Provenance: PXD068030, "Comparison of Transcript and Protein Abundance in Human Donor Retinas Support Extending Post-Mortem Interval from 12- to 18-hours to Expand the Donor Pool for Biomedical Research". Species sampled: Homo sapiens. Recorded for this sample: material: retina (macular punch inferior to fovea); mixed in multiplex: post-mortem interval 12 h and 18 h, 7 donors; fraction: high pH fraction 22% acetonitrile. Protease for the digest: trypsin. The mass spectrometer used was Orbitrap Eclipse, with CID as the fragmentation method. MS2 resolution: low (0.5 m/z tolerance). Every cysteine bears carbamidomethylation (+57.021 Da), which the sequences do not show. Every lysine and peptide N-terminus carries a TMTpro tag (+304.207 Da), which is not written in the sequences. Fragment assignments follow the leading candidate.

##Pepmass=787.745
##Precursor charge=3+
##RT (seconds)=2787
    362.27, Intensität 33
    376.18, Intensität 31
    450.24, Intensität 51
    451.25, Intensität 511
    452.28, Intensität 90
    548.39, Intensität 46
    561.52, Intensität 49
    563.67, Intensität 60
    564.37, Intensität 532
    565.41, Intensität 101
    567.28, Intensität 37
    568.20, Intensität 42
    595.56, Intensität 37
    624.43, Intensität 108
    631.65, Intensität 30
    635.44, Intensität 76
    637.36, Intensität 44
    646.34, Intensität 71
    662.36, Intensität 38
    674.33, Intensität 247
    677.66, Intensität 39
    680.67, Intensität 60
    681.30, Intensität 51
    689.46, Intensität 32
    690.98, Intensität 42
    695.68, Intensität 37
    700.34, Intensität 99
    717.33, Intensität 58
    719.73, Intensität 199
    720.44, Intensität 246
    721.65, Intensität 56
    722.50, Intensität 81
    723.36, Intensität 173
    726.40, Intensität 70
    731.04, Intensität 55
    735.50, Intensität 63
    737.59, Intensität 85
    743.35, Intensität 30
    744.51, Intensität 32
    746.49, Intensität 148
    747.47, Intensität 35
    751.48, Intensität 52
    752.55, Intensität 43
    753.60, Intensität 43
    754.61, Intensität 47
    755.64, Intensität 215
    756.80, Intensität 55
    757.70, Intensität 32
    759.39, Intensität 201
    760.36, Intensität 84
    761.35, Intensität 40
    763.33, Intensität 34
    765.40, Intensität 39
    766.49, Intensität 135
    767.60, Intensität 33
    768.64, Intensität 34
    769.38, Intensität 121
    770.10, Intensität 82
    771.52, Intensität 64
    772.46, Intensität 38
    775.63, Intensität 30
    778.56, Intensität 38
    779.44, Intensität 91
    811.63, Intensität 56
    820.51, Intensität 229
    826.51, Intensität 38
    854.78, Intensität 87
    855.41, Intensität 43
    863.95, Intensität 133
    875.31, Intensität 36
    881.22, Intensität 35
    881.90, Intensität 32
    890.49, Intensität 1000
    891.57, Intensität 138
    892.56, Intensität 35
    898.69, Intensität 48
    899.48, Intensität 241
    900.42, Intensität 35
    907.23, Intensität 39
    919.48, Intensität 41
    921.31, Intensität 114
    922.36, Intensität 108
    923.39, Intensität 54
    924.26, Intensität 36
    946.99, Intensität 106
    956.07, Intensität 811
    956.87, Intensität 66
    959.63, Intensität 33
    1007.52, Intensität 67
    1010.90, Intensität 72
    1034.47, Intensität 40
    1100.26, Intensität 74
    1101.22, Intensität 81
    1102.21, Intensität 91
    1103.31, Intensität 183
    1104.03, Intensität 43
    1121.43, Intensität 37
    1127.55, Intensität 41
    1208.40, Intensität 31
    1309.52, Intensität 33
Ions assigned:
m/z 451.25: y1 +K
m/z 564.37: y2 +I
m/z 635.44: y3 +A
m/z 722.50: y4 +S
m/z 779.44: y5 +G
m/z 376.18: b1 +A
m/z 662.36: b4 +SAQ
m/z 919.48: b6 +QE
m/z 1121.43: b8 +N[Deamidated]S
m/z 1208.40: b9 +S
m/z 1309.52: b10 +T
m/z 820.51: b13^2+ +CIG
m/z 863.95: b14^2+ +S
m/z 899.48: b15^2+ +A
m/z 956.07: b16^2+ +I
m/z 854.78: b14-H2O^2+
m/z 890.49: b15-H2O^2+
m/z 946.99: b16-H2O^2+
m/z 452.28: y1 iso1
m/z 565.41: y2 iso1
Top candidate: ASAQQEN[Deamidated]SSTCIGSAIK, probability 0.95
Molecular formula: C85[13C]14H167N23[15N]4O36S | Calculated monoisotopic mass: 2360.2139 Da | Bonds covered: 11 of 16 | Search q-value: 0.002 | Protein: CDKN2A-interacting protein (CDKN2AIP, Q9NXV6) | Position in protein: 168-184 | Taxon: Homo sapiens | Measured neutral mass: 2360.213 Da | Residues whose order the peaks leave open: S2-Q4, Q5-E6, N7-S8, C11-I12